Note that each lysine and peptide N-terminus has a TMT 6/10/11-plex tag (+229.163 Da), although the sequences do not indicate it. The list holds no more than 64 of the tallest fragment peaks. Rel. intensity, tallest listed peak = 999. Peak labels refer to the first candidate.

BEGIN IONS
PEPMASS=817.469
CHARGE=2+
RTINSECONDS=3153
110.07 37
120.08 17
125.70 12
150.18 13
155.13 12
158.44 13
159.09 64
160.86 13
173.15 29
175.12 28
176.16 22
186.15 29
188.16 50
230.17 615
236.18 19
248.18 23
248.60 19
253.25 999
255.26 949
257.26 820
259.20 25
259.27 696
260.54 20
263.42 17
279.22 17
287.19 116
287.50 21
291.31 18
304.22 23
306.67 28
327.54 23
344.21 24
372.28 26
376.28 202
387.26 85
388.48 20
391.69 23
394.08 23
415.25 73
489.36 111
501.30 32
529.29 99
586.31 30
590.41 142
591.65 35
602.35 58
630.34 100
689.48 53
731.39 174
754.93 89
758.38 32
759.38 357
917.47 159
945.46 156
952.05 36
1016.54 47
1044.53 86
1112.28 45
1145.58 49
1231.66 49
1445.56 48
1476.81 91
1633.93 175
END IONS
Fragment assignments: [(376.28, "y1"), (489.36, "y2"), (590.41, "y3"), (689.48, "y4"), (287.19, "b1"), (415.25, "b2"), (529.29, "b3"), (630.34, "b4"), (759.38, "b5"), (945.46, "b6"), (1044.53, "b7"), (1145.58, "b8"), (259.20, "a1"), (387.26, "a2"), (501.30, "a3"), (602.35, "a4"), (731.39, "a5"), (917.47, "a6"), (1633.93, "parent"), (159.09, "immonium W"), (230.17, "tag ion")]
Candidates, best first:
  GQNTEWVTLK [99%]
Modified residues: only the fixed ones | Molecular formula: C68[13C]8H122N16[15N]2O21 | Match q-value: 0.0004 | Order not shown by the fragments: none

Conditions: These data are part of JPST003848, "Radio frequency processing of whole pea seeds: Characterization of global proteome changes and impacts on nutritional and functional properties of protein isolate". Sample from Lathyrus oleraceus subsp. oleraceus. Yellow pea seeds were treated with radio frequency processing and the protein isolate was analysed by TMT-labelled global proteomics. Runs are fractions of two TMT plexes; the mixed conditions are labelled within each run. The digestion used trypsin. The mass spectrometer was Q Exactive.